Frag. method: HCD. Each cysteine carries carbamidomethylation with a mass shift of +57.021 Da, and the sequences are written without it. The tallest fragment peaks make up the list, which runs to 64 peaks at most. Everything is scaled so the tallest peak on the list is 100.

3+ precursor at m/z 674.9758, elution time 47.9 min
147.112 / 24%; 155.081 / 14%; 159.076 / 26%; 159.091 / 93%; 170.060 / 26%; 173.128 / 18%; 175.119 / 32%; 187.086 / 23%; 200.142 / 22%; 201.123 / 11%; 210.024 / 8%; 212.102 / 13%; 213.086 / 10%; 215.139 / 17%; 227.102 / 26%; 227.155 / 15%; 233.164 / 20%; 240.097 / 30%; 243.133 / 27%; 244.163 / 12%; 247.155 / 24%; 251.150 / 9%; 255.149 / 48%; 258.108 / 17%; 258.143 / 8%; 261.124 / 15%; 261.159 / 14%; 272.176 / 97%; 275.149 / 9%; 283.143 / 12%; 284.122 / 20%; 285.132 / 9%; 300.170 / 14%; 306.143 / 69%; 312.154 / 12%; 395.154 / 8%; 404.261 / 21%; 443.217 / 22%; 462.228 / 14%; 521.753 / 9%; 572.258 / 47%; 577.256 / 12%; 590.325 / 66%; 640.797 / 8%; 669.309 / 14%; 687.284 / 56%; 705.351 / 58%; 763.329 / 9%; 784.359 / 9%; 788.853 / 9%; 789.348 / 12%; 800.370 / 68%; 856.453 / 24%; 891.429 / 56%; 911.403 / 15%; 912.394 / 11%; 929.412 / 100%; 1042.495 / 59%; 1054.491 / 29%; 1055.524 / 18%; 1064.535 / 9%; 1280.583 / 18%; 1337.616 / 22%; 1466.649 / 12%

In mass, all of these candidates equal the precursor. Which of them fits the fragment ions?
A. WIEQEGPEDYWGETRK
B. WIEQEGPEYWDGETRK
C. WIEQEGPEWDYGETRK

WIEQEGPEYWDGETRK, choice B.

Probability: 0.99
Ion assignments: 147.112 (y1), 159.091 (imm W), 272.176 (a2), 284.122 (int EGP), 300.170 (b2), 404.261 (y3), 590.325 (y5), 640.797 (y10^2), 669.309 (y11^2), 705.351 (y6), 788.853 (y13-18^2), 789.348 (y13-17^2), 891.429 (y7), 1054.491 (y8), 1280.583 (y10), 1337.616 (y11), 1466.649 (y12)